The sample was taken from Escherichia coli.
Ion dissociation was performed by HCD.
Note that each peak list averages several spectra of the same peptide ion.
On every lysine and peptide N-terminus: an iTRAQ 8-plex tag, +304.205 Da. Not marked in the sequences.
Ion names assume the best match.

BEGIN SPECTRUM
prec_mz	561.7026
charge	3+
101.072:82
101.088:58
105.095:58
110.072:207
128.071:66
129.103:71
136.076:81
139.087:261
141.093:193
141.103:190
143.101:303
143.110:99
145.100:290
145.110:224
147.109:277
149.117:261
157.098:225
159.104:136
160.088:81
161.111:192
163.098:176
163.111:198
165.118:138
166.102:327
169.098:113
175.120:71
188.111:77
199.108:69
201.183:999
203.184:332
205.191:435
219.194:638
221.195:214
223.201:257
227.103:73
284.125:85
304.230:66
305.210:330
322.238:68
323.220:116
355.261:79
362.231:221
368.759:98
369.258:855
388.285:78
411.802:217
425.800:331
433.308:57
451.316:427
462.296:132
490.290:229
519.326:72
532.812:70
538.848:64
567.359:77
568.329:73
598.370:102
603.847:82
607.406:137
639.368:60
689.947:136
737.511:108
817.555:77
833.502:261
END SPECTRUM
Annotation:
ion	m/z
y1	451.316
y3	607.406
y5	833.502
b1	737.511
b1 2+	369.258
b2 2+	425.800
b4 2+	538.848
b5 2+	567.359
y1-H2O	433.308
intact tag	305.210
First choice: KLPEGVK (firm)
Modifications: only the fixed ones; Monoisotopic mass: 1682.0859 Da; Cleavages seen: 5 of 6; Residues whose order the peaks leave open: P3-E4